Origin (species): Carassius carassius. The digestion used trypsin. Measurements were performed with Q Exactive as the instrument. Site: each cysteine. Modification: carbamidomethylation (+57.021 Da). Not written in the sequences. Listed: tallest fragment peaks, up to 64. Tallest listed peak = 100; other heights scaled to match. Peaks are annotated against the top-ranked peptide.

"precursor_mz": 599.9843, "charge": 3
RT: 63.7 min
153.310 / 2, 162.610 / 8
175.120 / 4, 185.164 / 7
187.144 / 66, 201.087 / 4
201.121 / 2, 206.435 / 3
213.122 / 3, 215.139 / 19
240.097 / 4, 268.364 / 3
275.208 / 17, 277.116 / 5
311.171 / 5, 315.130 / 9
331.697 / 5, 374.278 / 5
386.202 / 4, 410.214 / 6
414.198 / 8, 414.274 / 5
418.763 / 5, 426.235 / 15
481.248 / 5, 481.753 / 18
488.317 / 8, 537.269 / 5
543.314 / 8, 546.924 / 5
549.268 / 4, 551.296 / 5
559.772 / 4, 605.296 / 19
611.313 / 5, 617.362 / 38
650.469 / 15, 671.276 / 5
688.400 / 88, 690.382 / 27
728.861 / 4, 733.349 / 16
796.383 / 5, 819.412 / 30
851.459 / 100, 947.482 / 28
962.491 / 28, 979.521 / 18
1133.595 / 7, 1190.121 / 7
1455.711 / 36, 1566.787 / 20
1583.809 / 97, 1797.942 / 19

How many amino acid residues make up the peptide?
15 residues long.

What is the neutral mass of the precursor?
1796.931 Da = 3 × (m/z − 1.00728).

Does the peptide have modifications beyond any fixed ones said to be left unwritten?
Nope.

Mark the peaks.
275.21: y2; 374.28: y3; 488.32: y4; 617.36: y5; 688.40: y6; 851.46: y7; 426.24: y7++; 979.52: y8; 1455.71: y12; 1583.81: y13; 215.14: b2; 414.27: b4; 543.31: b5; 690.38: b6; 410.21: b7++; 947.48: b8; 962.49: y8-NH3; 481.75: y8-NH3++; 1566.79: y13-NH3; 187.14: a2; 1797.94: precursor; 201.09: internal AE; 277.12: internal EF; 315.13: internal AEN; 414.20: internal AENV

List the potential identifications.
TLKAEFEQYAENVKK
Confidence: 0.99